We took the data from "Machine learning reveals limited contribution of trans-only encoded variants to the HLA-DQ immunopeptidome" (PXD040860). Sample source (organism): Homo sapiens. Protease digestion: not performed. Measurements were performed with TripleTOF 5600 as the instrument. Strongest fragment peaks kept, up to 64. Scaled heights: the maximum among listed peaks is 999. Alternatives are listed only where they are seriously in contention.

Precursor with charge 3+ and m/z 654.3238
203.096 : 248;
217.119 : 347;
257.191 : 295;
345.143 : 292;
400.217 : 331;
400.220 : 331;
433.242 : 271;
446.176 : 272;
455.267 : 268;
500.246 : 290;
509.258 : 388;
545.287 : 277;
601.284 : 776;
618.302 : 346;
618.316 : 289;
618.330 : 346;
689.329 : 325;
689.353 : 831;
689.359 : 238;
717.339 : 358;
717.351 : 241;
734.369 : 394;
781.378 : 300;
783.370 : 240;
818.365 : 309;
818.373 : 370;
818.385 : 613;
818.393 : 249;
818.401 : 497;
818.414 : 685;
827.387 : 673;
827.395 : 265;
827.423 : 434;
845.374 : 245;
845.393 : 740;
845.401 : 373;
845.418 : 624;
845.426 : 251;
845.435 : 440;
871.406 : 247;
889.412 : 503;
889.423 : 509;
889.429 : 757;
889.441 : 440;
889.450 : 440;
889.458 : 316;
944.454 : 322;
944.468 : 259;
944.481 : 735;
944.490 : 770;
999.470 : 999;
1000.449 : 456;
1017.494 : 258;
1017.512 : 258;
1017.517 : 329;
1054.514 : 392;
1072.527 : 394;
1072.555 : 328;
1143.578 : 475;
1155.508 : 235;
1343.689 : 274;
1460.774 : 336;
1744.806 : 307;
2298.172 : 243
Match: VGSGVTTDQVQAEAKESGPT
Reliability: 90%
Mods: none
Calculated monoisotopic mass: 1959.9385 Da
Cleavages seen: 9 of 19
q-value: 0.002
Measured neutral mass: 1959.950 Da
Order not shown by the fragments: V1-V5, T6-D8, K15-G18, P19-T20
Explained peaks: y2 at 217.119 | y6 at 618.316 | y7 at 689.353 | y8 at 818.393 | y9 at 889.429 | y10 at 1017.494 | y10^2 at 509.258 | y15^2 at 781.378 | b5 at 400.220 | b8 at 717.339 | b9 at 845.401 | b10 at 944.468 | b11 at 1072.527 | b12 at 1143.578 | b14 at 1343.689 | b18 at 1744.806 | y6-17 at 601.284 | y9-18 at 871.406 | y10-18 at 999.470 | y10-17 at 1000.449 | y10-18^2 at 500.246 | b9-18 at 827.387 | b11-18 at 1054.514 | TDQ internal at 345.143